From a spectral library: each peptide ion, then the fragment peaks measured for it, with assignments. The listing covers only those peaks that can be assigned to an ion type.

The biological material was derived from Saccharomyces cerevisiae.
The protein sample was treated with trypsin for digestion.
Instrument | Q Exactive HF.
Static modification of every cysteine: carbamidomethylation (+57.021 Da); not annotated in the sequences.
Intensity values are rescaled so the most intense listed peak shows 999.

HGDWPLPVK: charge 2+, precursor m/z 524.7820
84.08	278	immonium K-NH3
86.10	367	immonium L/I
110.07	999	immonium H
129.10	304	y1-H2O
130.09	379	y1-NH3
147.11	613	y1
159.09	289	immonium W
167.09	74	a2
183.15	67	internal-PL-CO
195.09	296	b2
211.14	60	internal-PL
246.18	177	y2
274.12	51	internal-DW-CO
292.10	263	b3-H2O
297.13	191	b5 2+
302.11	66	internal-DW
310.11	378	b3
343.23	558	y3
456.19	76	internal-GDWP
468.20	213	a4
496.19	630	b4
553.37	64	y5
593.25	123	b5
678.34	206	a6
706.33	494	b6
Match confidence: 0.99

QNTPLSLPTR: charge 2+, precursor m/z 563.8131
86.10	999	immonium L/I
101.07	186	a1
173.13	122	internal-LS-CO
175.12	410	y1
183.15	280	internal-PL-CO
201.12	116	internal-LS
211.14	175	internal-PL
225.10	302	b2-H2O
226.08	304	b2-NH3
243.11	165	b2
280.16	100	internal-PLS-H2O
298.18	159	internal-PLS
327.13	124	b3-NH3
344.16	58	b3
356.19	387	y3-NH3
373.22	383	y3
486.30	120	y4
573.34	584	y5
686.42	248	y6
783.47	954	y7
884.52	148	y8
Match confidence: 0.99